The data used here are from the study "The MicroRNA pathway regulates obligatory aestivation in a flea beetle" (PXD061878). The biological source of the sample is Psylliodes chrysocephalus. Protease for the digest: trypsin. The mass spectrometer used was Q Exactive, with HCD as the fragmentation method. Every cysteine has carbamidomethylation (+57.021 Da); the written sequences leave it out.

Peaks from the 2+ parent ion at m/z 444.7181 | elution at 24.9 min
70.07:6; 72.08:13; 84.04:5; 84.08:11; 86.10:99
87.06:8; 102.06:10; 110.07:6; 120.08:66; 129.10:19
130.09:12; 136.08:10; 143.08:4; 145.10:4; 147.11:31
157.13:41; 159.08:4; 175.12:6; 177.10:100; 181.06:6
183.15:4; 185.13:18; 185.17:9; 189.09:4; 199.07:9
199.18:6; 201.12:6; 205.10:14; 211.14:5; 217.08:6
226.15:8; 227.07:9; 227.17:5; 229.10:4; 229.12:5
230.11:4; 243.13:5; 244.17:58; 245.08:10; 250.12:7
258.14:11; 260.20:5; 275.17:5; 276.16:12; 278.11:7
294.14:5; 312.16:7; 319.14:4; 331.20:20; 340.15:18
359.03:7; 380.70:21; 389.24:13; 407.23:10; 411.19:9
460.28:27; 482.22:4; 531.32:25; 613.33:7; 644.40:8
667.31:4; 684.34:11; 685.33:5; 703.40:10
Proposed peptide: GFNYYPK (98%)
Modified residues: none | Elemental formula: C44H57N9O11 | Matched intensity: 41% | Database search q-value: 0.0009 | Source protein: Uncharacterized protein (PSYICH_LOCUS640, A0A9P0CCU9) | Residues: 247-253 | Protein's organism: Psylliodes chrysocephalus | Residues the ladder does not order: G1-F2
Ions assigned:
Imm-P	70.07
Imm-K-NH3	84.08
Imm-N	87.06
Imm-F	120.08
y1-H2O	129.10
y1-NH3	130.09
Imm-Y	136.08
y1	147.11
a2	177.10
b2	205.10
y2-H2O	226.15
y2	244.17
b3	319.14
y3	407.23
y5-NH3	667.31
y5	684.34
Probably mixed in: EDLAALEK/2 at m/z 444.74, with b2 245.08, y2 276.16, y3 389.24, y4 460.28, y5 531.32, y6 644.40